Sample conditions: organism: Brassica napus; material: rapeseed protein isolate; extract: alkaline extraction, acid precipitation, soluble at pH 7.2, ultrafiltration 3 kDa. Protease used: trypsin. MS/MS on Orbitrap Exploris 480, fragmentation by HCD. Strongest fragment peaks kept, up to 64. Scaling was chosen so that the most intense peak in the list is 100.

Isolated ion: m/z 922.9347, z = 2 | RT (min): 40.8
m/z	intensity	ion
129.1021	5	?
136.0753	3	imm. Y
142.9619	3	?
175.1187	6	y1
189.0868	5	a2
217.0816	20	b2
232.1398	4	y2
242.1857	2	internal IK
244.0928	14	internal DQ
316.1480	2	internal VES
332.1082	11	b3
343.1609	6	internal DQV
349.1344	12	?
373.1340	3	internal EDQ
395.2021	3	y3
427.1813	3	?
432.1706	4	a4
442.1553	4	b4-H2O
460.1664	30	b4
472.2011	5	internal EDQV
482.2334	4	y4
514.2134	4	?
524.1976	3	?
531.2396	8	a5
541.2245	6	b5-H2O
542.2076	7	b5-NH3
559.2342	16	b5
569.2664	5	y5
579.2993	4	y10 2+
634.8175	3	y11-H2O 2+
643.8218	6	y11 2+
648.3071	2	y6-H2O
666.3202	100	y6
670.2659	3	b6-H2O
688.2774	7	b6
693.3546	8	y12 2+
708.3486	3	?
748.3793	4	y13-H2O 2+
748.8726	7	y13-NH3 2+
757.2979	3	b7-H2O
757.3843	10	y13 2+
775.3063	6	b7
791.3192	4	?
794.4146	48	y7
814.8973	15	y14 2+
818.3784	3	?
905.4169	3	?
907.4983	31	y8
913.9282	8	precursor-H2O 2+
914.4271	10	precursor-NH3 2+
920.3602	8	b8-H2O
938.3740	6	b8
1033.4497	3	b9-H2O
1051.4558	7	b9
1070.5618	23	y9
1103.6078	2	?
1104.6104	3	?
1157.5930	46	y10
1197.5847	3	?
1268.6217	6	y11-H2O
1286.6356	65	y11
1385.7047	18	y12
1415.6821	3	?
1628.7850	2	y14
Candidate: SEDQVESYIKPSSYGR (prob. 0.99)
Modified residues: none
Molecular formula: C79H121N21O30
Intensity explained: 92%
Backbone bonds with an ion: 14 of 15
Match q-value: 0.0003